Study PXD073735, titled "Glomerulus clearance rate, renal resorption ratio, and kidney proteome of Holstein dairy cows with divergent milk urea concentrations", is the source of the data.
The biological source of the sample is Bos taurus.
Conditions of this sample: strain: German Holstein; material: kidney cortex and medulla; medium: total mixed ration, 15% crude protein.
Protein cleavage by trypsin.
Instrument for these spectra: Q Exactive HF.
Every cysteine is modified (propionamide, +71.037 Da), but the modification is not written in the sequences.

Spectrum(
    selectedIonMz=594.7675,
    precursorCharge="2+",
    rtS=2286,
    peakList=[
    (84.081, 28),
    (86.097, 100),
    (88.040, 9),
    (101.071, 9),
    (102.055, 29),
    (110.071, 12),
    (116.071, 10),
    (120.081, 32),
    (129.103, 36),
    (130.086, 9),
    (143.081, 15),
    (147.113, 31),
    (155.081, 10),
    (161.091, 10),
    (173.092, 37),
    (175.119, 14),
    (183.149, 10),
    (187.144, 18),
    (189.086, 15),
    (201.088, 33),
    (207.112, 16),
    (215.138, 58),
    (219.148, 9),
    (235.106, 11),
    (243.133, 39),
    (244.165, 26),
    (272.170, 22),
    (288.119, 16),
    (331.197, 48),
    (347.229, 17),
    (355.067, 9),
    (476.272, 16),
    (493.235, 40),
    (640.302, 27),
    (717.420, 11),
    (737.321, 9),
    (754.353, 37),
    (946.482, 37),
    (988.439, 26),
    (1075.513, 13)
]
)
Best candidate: AESFNFSSSGR
Confidence in the match: very high, 99%
Modifications: none; Monoisotopic mass: 1187.5207 Da; Error: -0.2 ppm; Backbone bonds with an ion: 6 of 10; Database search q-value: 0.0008; Organism: Bos taurus; Observed mass: 1187.520 Da; Residues whose order the peaks leave open: A1-E2, S7-G10
Peak assignments: {"175.119": "y1", "493.235": "y5", "640.302": "y6", "754.353": "y7", "988.439": "y9", "201.088": "b2", "288.119": "b3", "737.321": "y7-NH3", "173.092": "a2", "102.055": "imm(E)", "120.081": "imm(F)"}